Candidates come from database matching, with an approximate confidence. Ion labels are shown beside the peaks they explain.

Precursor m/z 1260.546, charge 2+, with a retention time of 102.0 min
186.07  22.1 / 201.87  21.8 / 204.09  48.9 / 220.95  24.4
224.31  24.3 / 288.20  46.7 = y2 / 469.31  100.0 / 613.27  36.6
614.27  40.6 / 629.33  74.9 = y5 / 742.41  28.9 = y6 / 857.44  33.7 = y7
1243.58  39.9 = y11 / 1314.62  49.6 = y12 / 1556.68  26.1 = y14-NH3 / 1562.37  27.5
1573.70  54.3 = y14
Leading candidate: SEMDENQIQMAGDDVDLPEDLR
Est. probability: 0.90
Runners-up: n/a
Modifications: none
Elemental formula: C101H162N28O43S2
Monoisotopic mass: 2519.0792 Da
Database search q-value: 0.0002
From protein: Complexin-4 (CPLX4, Q7Z7G2)
Species: Homo sapiens

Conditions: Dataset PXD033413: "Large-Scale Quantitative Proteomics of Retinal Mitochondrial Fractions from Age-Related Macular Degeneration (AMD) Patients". The sample is from Homo sapiens. The sample: material: retinal pigment epithelium, organelle-enriched fraction; clinical group: early AMD (Minnesota Grading System stage 2). The digest was prepared with trypsin. The experiment used Orbitrap Fusion Lumos as its mass spectrometer.